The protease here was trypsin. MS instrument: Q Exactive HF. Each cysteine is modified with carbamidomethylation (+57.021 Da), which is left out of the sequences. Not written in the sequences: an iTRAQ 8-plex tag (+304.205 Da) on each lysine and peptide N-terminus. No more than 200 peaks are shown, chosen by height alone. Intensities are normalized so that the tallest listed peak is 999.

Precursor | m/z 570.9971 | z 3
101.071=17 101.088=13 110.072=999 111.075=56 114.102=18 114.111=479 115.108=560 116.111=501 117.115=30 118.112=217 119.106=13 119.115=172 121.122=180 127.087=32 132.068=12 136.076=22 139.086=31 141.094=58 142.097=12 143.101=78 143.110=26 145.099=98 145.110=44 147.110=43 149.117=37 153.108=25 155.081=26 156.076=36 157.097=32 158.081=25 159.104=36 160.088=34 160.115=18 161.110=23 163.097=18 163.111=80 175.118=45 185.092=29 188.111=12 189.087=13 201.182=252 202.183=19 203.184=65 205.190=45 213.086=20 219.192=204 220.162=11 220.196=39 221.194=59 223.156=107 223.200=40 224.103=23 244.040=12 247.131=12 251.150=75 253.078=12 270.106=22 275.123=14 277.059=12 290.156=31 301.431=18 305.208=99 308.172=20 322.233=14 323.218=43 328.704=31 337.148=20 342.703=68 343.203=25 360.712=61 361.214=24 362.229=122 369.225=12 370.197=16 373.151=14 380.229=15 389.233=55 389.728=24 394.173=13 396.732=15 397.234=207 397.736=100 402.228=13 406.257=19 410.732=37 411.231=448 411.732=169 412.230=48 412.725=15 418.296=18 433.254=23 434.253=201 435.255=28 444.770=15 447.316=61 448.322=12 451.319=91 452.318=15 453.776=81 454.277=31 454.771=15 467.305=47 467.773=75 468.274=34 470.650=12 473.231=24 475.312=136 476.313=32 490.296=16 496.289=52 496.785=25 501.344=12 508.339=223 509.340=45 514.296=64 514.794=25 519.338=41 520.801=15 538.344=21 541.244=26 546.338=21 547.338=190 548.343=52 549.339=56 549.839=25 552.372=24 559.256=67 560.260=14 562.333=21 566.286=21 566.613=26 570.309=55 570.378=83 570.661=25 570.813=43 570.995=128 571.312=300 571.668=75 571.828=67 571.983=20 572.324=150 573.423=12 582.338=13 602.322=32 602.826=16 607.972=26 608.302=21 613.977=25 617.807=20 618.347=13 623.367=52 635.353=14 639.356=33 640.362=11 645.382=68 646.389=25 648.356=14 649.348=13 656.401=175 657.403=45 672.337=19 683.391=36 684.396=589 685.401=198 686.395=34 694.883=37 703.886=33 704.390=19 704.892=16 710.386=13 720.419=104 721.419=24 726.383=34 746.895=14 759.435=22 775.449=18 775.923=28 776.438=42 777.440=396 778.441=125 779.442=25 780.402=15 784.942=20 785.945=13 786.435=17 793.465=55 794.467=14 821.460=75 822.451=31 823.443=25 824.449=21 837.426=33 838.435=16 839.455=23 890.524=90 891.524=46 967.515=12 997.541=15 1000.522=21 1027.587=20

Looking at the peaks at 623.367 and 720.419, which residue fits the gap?
The two peaks differ by 97.052; this matches proline (P), residue mass 97.053.

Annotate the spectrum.
y1	451.319
y2	508.339
y3	623.367
y4	720.419
y4++	360.712
y5	777.440
y6	890.524
y7	1027.587
y7++	514.296
b1	434.253
b2	547.338
b3	684.396
b3++	342.703
b4	821.460
b4++	411.231
b5++	467.773
b6++	496.289
b8++	602.322
y5-H2O	759.435
b4-H2O++	402.228
a1	406.257
a2	519.338
a3	656.401
a4	793.465
p+++	570.995
int GP-CO	127.087
int GP	155.081
int PD-CO	185.092
int PD	213.086
int LH-CO	223.156
int HH-CO	247.131
int LH	251.150
int GPD	270.106
int HH	275.123
int HIG	308.172
H immonium	110.072
reporter	114.102
reporter	114.111
reporter	115.108
reporter	116.111
reporter	117.115
reporter	118.112
reporter	119.106
reporter	119.115
reporter	121.122
H immonium 13C	111.075
b3++ 13C	343.203
y4++ 13C	361.214
b4++ 13C	411.732
b1 13C	435.255
b5++ 13C	468.274
y2 13C	509.340
y7++ 13C	514.794
b2 13C	548.343
b8++ 13C	602.826
a3 13C	657.403
b3 13C	685.401
y4 13C	721.419
y5 13C	778.441
y5 13C2	779.442
a4 13C	794.467
y6 13C	891.524

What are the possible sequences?
ELHHIGPDGK
Reliability: very high, 99%

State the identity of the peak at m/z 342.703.
The peak at m/z 342.703 comes from b3++, that is, the first 3 residues (ELH), charge 2+.

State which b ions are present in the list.
b1, b2, b3, b4, b5, b6 and b8.